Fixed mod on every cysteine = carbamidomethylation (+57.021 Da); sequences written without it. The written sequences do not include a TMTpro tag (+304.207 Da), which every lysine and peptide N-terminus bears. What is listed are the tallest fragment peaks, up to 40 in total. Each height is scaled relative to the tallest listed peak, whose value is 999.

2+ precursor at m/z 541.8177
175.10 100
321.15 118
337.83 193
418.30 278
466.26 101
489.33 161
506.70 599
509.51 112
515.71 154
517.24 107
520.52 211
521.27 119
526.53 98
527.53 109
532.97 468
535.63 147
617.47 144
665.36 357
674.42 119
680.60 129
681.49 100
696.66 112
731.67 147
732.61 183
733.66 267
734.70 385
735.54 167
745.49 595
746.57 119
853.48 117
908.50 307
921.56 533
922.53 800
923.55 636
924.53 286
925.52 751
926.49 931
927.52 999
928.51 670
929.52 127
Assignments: y1+ = 175.10, y2-NH3+ = 321.15, b1+ = 418.30, y4+ = 466.26, b2+ = 489.33, parent-H2O++ = 532.97, b3+ = 617.47, y6+ = 665.36, b4+ = 674.42, b5+ = 745.49, b5+ iso1 = 746.57, b6+ = 908.50
Leading candidate: LAQGAYR
Probability: 98%
Mods: only the fixed ones; Formula: C42[13C]7H80N12[15N]2O13; Theoretical neutral mass: 1081.6205 Da; Mass error: +0.3 ppm; Intensity explained: 24%; Backbone bonds with an ion: 6 of 6; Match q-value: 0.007; Protein's organism: Homo sapiens; Precursor neutral mass: 1081.621 Da

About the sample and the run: The sample analysed here came from Homo sapiens. For digestion, trypsin was used. Measured on Orbitrap Eclipse (CID). Fragment masses are of low resolution, good to about 0.5 m/z.